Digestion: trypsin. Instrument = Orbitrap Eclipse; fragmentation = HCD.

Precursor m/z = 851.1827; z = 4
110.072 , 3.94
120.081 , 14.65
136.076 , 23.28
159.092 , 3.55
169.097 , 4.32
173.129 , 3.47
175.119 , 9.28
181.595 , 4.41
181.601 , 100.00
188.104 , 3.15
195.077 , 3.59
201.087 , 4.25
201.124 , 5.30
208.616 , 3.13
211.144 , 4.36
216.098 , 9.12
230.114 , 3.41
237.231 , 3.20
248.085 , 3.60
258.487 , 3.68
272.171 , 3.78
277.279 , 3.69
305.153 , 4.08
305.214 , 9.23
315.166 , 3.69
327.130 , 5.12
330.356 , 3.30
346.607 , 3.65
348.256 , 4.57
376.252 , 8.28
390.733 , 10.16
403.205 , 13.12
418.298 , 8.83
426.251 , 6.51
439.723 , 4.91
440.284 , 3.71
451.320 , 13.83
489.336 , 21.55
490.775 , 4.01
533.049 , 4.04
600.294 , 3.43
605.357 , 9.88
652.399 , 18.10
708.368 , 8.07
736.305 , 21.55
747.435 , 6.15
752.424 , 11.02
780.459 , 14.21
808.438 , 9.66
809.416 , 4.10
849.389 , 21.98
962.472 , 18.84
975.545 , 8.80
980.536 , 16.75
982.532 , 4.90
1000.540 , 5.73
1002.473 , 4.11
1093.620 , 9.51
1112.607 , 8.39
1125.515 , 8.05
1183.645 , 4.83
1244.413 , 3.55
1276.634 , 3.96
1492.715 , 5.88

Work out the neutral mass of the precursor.
Neutral mass = 4 × (m/z − 1.00728) = 3400.702 Da.

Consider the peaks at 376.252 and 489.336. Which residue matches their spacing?
The difference is 113.084, which corresponds to leucine or isoleucine (L/I), residue mass 113.084.

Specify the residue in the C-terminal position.
Arginine, written R.

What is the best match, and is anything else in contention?
(+304.21)-ALYQAELSQMQTQISETNVILSMDNNR
Match probability: 99%
Alternatives: nothing close

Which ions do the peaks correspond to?
175.119: y1 | 403.205: y3 | 736.305: y6 | 849.389: y7 | 962.472: y8 | 1276.634: y11 | 1492.715: y13 | 376.252: b1 | 489.336: b2 | 652.399: b3 | 780.459: b4 | 980.536: b6 | 1093.620: b7 | 348.256: a1 | 315.166: internal TNV | 440.284: internal NVIL | 136.076: imm(Y) | 305.214: tag ion

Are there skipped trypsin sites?
Missed sites: 0.

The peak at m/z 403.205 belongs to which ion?
The annotation at m/z 403.205 is y3, which stands for the last 3 residues (NNR), charge 1+.